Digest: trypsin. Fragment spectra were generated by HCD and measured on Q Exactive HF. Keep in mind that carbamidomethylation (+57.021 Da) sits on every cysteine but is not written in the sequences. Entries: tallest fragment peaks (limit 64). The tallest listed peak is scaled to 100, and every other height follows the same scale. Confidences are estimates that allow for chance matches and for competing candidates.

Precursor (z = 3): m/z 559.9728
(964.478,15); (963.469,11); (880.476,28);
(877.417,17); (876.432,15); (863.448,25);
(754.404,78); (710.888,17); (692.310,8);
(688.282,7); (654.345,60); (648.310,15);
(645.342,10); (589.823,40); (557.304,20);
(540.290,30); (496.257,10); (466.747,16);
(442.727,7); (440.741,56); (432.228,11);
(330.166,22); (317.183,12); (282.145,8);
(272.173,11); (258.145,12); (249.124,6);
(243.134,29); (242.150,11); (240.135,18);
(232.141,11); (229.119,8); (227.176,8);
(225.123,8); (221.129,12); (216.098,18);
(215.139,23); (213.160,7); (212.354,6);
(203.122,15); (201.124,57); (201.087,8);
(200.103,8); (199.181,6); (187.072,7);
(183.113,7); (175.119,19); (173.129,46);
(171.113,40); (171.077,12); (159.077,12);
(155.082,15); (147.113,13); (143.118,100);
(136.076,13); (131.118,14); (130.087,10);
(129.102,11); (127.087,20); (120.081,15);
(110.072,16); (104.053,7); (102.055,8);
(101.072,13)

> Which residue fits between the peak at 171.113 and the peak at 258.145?
Gap 87.032: serine (S), residue mass 87.032.

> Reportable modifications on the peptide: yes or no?
No modification to report.

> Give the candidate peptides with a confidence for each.
AVSLEVAQPGPSNRPR (firm)

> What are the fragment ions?
101.072  imm(Q)
102.055  imm(E)
127.087  int PG-CO
143.118  a(2)
155.082  int PG
171.113  b(2)
173.129  int SL-CO
175.119  y(1)
183.113  int SL-H2O
200.103  int AQ
201.124  int SL
215.139  int LE-CO
225.123  int LE-H2O
229.119  int EV
240.135  b(3)-H2O
243.134  int LE
258.145  b(3)
272.173  y(2)
330.166  int SLE
432.228  y(8)-NH3++
440.741  y(8)++
496.257  y(9)-NH3++
540.290  y(10)++
589.823  y(11)++
645.342  y(12)-H2O++
654.345  y(12)++
710.888  y(13)++
754.404  y(14)++
863.448  y(8)-NH3
880.476  y(8)

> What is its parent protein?
Basement membrane-specific heparan sulfate proteoglycan core protein (HSPG2, P98160), residues 1508 to 1523.

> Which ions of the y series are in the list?
y1, y2, y8, y10, y11, y12, y13 and y14.

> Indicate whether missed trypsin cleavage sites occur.
Zero missed sites.

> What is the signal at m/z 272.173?
The peak at m/z 272.173 belongs to y(2), i.e. the last 2 residues (PR), charge 1+.